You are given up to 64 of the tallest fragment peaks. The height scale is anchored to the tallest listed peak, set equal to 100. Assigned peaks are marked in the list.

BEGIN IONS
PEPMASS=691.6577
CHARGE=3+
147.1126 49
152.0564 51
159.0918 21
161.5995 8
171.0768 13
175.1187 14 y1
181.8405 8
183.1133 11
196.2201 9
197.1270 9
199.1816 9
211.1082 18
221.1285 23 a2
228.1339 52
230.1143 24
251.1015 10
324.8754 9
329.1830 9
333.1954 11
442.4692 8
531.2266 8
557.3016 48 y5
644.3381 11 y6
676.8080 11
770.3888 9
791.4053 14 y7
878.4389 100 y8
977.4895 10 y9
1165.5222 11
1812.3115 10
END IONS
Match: TFQMDGEVTSVSFSPVADR
Chance of being right: 90%
PTMs: none | Molecular formula: C89H137N23O32S | Precursor mass error: -0.4 ppm | Explained intensity: 37% | Bonds covered: 6 of 18 | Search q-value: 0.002 | Protein's organism: Caenorhabditis elegans | Measured neutral mass: 2071.951 Da

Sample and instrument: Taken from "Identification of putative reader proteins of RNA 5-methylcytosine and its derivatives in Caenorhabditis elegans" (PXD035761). The origin of the sample is Caenorhabditis elegans. Proteolysis was carried out with trypsin. The data come from Q Exactive. The peak lists were processed by MaxQuant, which moves fragments of known charge to their 1+ m/z.